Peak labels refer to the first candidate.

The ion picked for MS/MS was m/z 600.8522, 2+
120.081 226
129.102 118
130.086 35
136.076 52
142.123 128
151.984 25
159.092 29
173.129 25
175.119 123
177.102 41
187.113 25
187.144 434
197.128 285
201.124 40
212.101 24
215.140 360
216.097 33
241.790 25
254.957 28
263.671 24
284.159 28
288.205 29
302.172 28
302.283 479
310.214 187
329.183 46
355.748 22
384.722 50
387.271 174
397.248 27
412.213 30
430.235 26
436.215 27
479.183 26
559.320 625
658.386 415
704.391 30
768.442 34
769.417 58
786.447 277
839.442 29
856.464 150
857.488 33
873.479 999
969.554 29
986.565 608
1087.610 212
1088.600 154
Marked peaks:
y1+ +R 175.119
y2+ +L 288.205
y3+ +V 387.271
y5+ +GD 559.320
y6+ +V 658.386
y7+ +Q 786.447
y8+ +S 873.479
y9+ +L 986.565
y10+ +T 1087.610
b2+ +IT 215.140
y7-H2O+ 768.442
y7-NH3+ 769.417
y7-H2O++ 384.722
b2-H2O+ 197.128
b3-H2O+ 310.214
b4-H2O+ 397.248
a2+ 187.144
int LS-CO 173.129
int LS 201.124
int SQ 216.097
int TLS-H2O 284.159
int TLS 302.172
int LSQ 329.183
Assignment: ITLSQVGDVLR - secure
Elemental formula: C52H93N15O17
Theoretical neutral mass: 1199.6874 Da
Precursor error: +2.0 ppm
Intensity explained: 74%
Bonds covered: 9 of 10
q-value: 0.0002
Protein's organism: Homo sapiens
Precursor neutral mass: 1199.690 Da
Order taken from the database: G7-D8

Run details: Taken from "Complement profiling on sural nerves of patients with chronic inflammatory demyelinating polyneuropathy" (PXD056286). Material from Homo sapiens was analysed. Sample details: material: sural nerve. For digestion, trypsin was used. Instrument used: Q Exactive HF. Fragmentation used: HCD.